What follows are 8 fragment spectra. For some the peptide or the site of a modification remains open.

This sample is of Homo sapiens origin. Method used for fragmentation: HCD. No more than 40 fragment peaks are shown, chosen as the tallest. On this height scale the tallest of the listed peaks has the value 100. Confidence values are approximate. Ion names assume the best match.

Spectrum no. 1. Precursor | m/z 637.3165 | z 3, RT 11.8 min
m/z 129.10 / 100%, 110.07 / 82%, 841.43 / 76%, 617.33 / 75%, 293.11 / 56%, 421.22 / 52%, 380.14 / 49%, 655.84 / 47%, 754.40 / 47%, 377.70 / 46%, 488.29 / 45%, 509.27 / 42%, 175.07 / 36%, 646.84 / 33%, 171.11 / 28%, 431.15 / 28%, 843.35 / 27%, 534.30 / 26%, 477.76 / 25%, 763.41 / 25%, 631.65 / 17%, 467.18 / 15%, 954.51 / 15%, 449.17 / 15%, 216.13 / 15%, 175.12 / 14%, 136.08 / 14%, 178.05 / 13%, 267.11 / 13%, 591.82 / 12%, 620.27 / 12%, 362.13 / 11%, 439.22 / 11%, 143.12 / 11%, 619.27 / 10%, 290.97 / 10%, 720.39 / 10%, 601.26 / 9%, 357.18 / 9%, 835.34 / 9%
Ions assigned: y1+ = 175.12, y4+ = 488.29, y5+ = 617.33, y6+ = 754.40, y6++ = 377.70, y7+ = 841.43, y7++ = 421.22, y8+ = 954.51, y8++ = 477.76, y9++ = 534.30, y10++ = 591.82, y11++ = 655.84, y13++ = 763.41, b8+ = 843.35, y11-H2O++ = 646.84, internal SK = 216.13, internal HE = 267.11, internal QDL = 357.18, imm(H) = 110.07
Possible identities:
1. (pyro)-QSADSKQDLLSHEQKGR 99%
Elemental formula: C78H128N26O30 | Protein: Semenogelin-2 (SEMG2, Q02383) | Protein positions: 529-545 | Residues whose order the peaks leave open: Q1-D4, S5-K6, Q14-G16

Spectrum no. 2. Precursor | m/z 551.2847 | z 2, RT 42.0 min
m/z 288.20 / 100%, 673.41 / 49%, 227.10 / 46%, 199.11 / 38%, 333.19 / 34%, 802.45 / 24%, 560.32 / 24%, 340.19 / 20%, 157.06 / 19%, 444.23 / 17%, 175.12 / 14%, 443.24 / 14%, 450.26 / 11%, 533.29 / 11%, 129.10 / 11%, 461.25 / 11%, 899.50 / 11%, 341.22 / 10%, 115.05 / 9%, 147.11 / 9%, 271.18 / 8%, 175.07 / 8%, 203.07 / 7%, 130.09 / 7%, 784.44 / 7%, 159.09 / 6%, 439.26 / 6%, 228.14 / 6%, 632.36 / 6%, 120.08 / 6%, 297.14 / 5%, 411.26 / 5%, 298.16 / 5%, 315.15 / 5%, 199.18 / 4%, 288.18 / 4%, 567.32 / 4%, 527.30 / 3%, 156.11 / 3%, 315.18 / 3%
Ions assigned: y1+ = 147.11, y2+ = 333.19, y3+ = 461.25, y4+ = 560.32, y5+ = 673.41, y6+ = 802.45, y7+ = 899.50, y7++ = 450.26, b2+ = 203.07, y1-H2O+ = 129.10, y1-NH3+ = 130.09, y2-H2O+ = 315.18, y3-H2O+ = 443.24, y3-NH3+ = 444.23, y6-H2O+ = 784.44, a2+ = 175.07, internal PEL = 340.19, internal LVQ = 341.22, internal PELV = 439.26, internal LVQW = 527.30, internal PELVQ = 567.32, imm(W) = 159.09
Possible identities:
1. SDPELVQWK 99%
Elemental formula: C50H76N12O16 | Protein: Beta-adrenergic receptor kinase 1 (GRK2, P25098) | Protein positions: 636-644 | Residues whose order the peaks leave open: S1-D2

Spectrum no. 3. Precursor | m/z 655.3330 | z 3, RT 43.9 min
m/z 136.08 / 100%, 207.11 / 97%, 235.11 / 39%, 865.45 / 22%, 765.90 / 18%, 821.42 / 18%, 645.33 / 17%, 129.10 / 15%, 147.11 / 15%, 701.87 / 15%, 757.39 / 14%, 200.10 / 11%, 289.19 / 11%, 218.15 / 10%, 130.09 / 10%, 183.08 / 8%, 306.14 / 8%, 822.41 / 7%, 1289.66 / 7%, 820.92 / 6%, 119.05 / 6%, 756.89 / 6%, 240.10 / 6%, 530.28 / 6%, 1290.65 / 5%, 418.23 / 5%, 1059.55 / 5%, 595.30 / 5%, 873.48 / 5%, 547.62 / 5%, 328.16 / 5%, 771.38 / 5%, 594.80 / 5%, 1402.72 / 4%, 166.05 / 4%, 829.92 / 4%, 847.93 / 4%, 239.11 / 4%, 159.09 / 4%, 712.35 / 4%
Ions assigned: y6+ = 873.48, y7+ = 1059.55, y7++ = 530.28, y8++ = 594.80, y9++ = 645.33, y10+ = 1402.72, y10++ = 701.87, y11++ = 765.90, y12++ = 829.92, y13++ = 865.45, b2+ = 235.11, b3+ = 306.14, y11-H2O++ = 756.89, y11-NH3++ = 757.39, y12-H2O++ = 820.92, y12-NH3++ = 821.42, b13-NH3++ = 822.41, a2+ = 207.11, internal AQ = 200.10, internal AQQ = 328.16, imm(Y) = 136.08, imm(W) = 159.09, y8++ isotope = 595.30
Possible identities:
1. AYAQQLTEWARRWRQ(deam) 98%
Elemental formula: C88H130N28O24 | Protein: Protein kinase C and casein kinase substrate in neurons protein 2 (PACSIN2, Q9UNF0) | Protein positions: 54-68 | Residues whose order the peaks leave open: A1-Y2, A10-Q15

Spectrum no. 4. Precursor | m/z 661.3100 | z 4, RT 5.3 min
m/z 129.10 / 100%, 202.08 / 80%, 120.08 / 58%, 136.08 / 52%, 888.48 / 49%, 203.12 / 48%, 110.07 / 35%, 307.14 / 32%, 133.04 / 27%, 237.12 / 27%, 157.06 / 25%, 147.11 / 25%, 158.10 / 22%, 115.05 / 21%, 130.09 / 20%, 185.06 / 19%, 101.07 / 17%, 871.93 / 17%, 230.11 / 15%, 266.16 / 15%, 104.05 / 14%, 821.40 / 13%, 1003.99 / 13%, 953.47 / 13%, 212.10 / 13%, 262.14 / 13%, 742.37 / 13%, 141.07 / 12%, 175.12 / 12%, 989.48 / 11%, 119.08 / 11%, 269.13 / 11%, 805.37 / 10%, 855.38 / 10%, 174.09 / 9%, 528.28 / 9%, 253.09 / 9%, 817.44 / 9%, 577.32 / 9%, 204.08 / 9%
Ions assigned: y1+ = 147.11, y2+ = 262.14, y8+ = 888.48, y10++ = 577.32, y14++ = 821.40, y15++ = 871.93, y16++ = 953.47, y17++ = 1003.99, b2+ = 202.08, y1-H2O+ = 129.10, y1-NH3+ = 130.09, b2-NH3+ = 185.06, a2+ = 174.09, internal DH = 253.09, internal HK = 266.16, internal PSNTK = 528.28, imm(H) = 110.07, imm(F) = 120.08, imm(C(cam)) = 133.04, imm(Y) = 136.08
Possible identities:
1. SNFGTQ(deam)TYTC(cam)NVDHKPSNTKVDK 75%
2. SNFGTQTYTC(cam)NVDHKPSNTKVDK as its M+1 isotope 10%
Protein: Immunoglobulin heavy constant gamma 2 (IGHG2, P01859) | Protein positions: 74-96

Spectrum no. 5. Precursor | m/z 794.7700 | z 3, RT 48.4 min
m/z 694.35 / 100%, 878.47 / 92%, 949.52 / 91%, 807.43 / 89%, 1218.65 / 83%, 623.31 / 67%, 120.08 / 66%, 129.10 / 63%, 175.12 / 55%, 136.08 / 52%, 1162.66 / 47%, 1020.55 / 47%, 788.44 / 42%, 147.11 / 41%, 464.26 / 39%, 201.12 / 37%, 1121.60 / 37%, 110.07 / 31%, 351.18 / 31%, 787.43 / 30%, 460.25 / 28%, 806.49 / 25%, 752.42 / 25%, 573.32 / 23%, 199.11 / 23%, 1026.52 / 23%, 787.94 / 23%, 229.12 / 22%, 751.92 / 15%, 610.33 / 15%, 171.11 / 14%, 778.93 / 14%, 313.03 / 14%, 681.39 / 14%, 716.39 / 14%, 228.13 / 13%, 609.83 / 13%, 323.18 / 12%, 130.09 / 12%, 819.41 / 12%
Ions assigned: y1+ = 175.12, y4+ = 460.25, y5+ = 623.31, y6+ = 694.35, y7+ = 807.43, y8+ = 878.47, y9+ = 949.52, y10+ = 1020.55, y11+ = 1121.60, y12+ = 1218.65, y12++ = 609.83, b15++ = 788.44, internal GL = 171.11, internal PT = 199.11, internal LD-CO = 201.12, internal LN = 228.13, internal LD = 229.12, imm(Y) = 136.08
Possible identities:
1. (ac)-GLNVLRIINEPTAAAIAYGLDR 90%
Elemental formula: C106H176N30O32 | Residues whose order the peaks leave open: G1-E10, G19-D21

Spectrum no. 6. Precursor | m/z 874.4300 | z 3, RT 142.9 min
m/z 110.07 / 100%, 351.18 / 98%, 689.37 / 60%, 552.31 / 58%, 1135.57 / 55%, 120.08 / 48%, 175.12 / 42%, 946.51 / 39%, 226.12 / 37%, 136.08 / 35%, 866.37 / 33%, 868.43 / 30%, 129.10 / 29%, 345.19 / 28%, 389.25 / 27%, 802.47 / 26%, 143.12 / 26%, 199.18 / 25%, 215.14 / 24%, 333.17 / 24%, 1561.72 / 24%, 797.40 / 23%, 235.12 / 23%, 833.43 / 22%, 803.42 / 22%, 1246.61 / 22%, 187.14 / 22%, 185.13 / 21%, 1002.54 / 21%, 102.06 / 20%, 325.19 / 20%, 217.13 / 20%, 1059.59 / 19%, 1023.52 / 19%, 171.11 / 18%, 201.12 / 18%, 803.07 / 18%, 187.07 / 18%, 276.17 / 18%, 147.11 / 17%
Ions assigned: y1+ = 175.12, y2+ = 276.17, y3+ = 389.25, y4+ = 552.31, y5+ = 689.37, y5++ = 345.19, y8+ = 1002.54, y10+ = 1246.61, y13+ = 1561.72, y20++ = 1135.57, y21+++ = 803.07, b3+ = 351.18, b8+ = 833.43, b9+ = 946.51, b10+ = 1059.59, b3-H2O+ = 333.17, precursor-NH3+++ = 868.43, internal LG-CO = 143.12, internal LG = 171.11, internal AL = 185.13, internal GE = 187.07, internal LT-CO = 187.14, internal LT = 215.14, internal PQ = 226.12, internal HP = 235.12, internal PQV = 325.19, imm(E) = 102.06, imm(H) = 110.07, imm(Y) = 136.08
Possible identities:
1. VNHPQVSALLGEEDEEALHYLTR as its M+1 isotope 90%
Elemental formula: C114H178N32O39 | Protein: Protein SET (SET, Q01105) | Protein positions: 100-122 | Residues whose order the peaks leave open: V1-N2, P4-A8, G11-E13, D14-E15, E16-L18

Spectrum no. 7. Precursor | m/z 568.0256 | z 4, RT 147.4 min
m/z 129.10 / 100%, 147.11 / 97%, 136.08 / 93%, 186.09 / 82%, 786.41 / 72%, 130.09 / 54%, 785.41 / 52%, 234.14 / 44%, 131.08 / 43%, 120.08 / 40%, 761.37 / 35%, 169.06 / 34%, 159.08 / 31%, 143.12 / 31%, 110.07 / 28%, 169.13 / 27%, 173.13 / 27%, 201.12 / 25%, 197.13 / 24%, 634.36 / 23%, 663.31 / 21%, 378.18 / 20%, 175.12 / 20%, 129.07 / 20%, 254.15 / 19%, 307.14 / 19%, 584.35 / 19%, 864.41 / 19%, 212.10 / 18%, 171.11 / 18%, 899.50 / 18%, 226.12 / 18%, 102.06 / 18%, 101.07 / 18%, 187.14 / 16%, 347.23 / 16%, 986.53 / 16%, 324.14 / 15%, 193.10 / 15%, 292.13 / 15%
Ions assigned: y1+ = 147.11, y2+ = 307.14, y3+ = 378.18, y11++ = 663.31, y13++ = 761.37, b2+ = 186.09, y1-H2O+ = 129.10, y1-NH3+ = 130.09, b2-NH3+ = 169.06, internal AGY = 292.13, imm(Q) = 101.07, imm(H) = 110.07, imm(Y) = 136.08
Possible identities:
1. GQISAGYAPVLDC(cam)HTAHIAC(cam)K 90%
Elemental formula: C97H153N29O30S2 | Protein: Elongation factor 1-alpha 1 (EEF1A1, P68104) | Protein positions: 351-371 | Residues whose order the peaks leave open: G1-Q2, I3-A8, P9-V10, L11-I18

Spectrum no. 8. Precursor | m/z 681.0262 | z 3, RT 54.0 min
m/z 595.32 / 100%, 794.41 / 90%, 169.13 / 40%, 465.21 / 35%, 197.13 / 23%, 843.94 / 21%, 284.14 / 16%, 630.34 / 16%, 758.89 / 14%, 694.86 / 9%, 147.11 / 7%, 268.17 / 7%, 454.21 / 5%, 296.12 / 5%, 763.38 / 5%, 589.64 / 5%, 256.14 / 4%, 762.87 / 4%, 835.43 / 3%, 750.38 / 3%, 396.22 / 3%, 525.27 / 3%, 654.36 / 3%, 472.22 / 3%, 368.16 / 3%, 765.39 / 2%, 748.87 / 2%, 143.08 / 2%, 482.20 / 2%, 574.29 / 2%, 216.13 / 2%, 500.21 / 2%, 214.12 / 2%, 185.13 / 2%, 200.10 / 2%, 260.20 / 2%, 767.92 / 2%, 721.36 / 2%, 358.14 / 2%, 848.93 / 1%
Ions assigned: y1+ = 147.11, y2+ = 260.20, y4++ = 216.13, y11++ = 630.34, y12++ = 694.86, y13++ = 758.89, y14++ = 794.41, y15++ = 843.94, y16+++ = 595.32, y13-NH3++ = 750.38, y15-NH3++ = 835.43, b10-NH3++ = 574.29, internal PVA = 268.17, internal PVAQ = 396.22, internal PVAQE = 525.27
Possible identities:
1. EKPVAQEPERIEFGGNIK 90%
Elemental formula: C90H145N25O29 | Protein: Remodeling and spacing factor 1 (RSF1, Q96T23) | Protein positions: 341-358 | Residues whose order the peaks leave open: E1-K2, P8-G14, G15-N16